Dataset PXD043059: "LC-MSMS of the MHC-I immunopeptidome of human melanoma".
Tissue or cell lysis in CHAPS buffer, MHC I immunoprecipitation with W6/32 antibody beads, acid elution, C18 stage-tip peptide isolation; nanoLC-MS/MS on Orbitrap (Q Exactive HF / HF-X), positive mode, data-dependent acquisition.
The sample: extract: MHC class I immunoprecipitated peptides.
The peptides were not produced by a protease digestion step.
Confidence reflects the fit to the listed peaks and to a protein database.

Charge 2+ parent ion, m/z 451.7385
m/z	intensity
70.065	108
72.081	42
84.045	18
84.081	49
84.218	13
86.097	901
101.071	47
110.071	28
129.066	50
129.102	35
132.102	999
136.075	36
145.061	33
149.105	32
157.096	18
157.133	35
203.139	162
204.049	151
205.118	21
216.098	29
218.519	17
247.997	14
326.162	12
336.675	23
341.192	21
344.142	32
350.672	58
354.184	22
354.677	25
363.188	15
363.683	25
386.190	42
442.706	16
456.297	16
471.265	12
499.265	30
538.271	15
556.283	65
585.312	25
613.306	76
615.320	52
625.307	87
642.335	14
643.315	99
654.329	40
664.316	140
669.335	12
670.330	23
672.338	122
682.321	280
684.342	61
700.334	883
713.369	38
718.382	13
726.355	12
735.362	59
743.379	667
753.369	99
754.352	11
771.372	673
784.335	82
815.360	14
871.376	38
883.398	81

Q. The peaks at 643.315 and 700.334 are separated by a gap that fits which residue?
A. The spacing comes out at 57.019. That corresponds to glycine (G), residue mass 57.021.

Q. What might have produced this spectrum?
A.
1) SPRGTGSGAL: 0.99

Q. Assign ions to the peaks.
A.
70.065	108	immonium P
72.081	42	?
84.045	18	?
84.081	49	?
84.218	13	?
86.097	901	immonium L/I
101.071	47	internal-GA-CO
110.071	28	?
129.066	50	internal-GA
129.102	35	?
132.102	999	y1
136.075	36	?
145.061	33	internal-GS
149.105	32	?
157.096	18	a2
157.133	35	?
203.139	162	y2
204.049	151	?
205.118	21	?
216.098	29	internal-GTG
218.519	17	?
247.997	14	?
326.162	12	?
336.675	23	?
341.192	21	b3
344.142	32	?
350.672	58	b8²⁺
354.184	22	?
354.677	25	?
363.188	15	?
363.683	25	?
386.190	42	b9²⁺
442.706	16	?
456.297	16	?
471.265	12	a5
499.265	30	b5
538.271	15	b6-H2O
556.283	65	b6
585.312	25	?
613.306	76	?
615.320	52	a7
625.307	87	b7-H2O
642.335	14	?
643.315	99	b7
654.329	40	?
664.316	140	?
669.335	12	?
670.330	23	?
672.338	122	a8
682.321	280	b8-H2O
684.342	61	?
700.334	883	b8
713.369	38	?
718.382	13	y8
726.355	12	?
735.362	59	?
743.379	667	a9
753.369	99	b9-H2O
754.352	11	b9-NH3
771.372	673	b9
784.335	82	?
815.360	14	?
871.376	38	?
883.398	81	?

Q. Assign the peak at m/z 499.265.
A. m/z 499.265 is b5: the first 5 residues (SPRGT), charge 1+.

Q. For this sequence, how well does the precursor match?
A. The calculated m/z equals 451.7381; accordingly, the error equals +0.8 ppm.

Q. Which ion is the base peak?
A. At m/z 132.102: y1, corresponding to the last residue (L), charge 1+.